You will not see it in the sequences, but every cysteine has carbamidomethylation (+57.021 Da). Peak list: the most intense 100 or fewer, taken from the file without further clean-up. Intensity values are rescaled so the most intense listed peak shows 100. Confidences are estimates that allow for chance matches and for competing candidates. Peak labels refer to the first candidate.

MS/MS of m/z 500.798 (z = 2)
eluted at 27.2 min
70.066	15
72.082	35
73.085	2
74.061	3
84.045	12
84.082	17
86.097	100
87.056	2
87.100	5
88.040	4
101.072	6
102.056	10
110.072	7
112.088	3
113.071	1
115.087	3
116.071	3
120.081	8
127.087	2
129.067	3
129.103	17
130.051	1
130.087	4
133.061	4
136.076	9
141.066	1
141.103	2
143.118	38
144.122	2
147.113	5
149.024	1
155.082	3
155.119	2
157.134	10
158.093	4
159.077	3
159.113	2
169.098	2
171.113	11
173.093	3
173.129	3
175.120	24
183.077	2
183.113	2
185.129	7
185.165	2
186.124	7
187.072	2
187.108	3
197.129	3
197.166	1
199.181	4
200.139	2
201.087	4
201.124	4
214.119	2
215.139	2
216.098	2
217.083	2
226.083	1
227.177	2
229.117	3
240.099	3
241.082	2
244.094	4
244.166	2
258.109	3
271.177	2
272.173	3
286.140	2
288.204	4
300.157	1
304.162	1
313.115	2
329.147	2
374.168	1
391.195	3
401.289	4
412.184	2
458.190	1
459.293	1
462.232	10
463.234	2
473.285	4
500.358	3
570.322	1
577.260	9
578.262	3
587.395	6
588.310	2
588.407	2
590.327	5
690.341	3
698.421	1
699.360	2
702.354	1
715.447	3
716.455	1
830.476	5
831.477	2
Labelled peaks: 175.12 y1 +R, 288.20 y2 +L, 401.29 y3 +L, 587.40 y5 +SV, 715.45 y6 +Q, 830.48 y7 +D, 171.11 b2 +AV, 286.14 b3 +D, 158.09 y1-NH3, 271.18 y2-NH3, 698.42 y6-NH3, 143.12 a2, 159.11 int(SV-CO), 169.10 int(SV-H2O), 187.11 int(SV), 199.18 int(LL-CO), 216.10 int(QS), 227.18 int(LL), 244.09 int(DQ), 72.08 immonium V, 84.05 immonium Q-NH3, 86.10 immonium L/I, 88.04 immonium D, 101.07 immonium Q, 112.09 immonium R-NH3, 73.09 immonium V iso1, 87.10 immonium L/I iso1, 144.12 a2 iso1, 716.46 y6 iso1, 831.48 y7 iso1
Putative peptide: AVDQSVLLR (prob. 98%)
Modified residues: none; Formula: C43H77N13O14; Explained intensity: 53%; Backbone bonds with an ion: 6 of 8; Measured neutral mass: 999.581 Da

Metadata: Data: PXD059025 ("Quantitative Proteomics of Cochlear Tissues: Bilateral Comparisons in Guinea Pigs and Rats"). The study's record names Rattus norvegicus and Cavia porcellus. The peptides result from digestion with trypsin. Instrument: Q Exactive; fragmentation: HCD.